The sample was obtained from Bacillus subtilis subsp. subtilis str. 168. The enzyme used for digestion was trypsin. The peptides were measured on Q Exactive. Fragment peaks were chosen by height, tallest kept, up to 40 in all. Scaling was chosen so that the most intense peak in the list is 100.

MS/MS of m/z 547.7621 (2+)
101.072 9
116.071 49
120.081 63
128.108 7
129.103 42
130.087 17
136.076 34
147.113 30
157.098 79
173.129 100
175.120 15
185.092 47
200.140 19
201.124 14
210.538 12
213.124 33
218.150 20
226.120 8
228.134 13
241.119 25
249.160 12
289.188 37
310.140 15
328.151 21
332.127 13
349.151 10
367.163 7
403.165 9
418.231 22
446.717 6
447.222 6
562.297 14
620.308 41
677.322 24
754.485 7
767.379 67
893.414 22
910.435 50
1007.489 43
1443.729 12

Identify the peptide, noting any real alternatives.
SPE(+14.02)FAMEAAK (90%)

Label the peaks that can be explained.
  120.08 immonium F
  129.10 y1-H2O
  130.09 y1-NH3
  147.11 y1
  157.10 a2
  185.09 b2
  200.14 y2-H2O
  201.12 y2-NH3
  213.12 internal PE(+14.02)-CO
  218.15 y2
  241.12 internal PE(+14.02)
  289.19 y3
  310.14 b3-H2O
  328.15 b3
  332.13 internal AME
  403.17 internal AMEA
  418.23 y4
  446.72 y8-H2O++
  447.22 y8-H2O++ isotope
  620.31 y6
  767.38 y7
  893.41 y8-NH3
  910.44 y8
  1007.49 y9

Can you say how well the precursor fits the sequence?
Compared with the calculated m/z (547.7630), the error amounts to -1.6 ppm.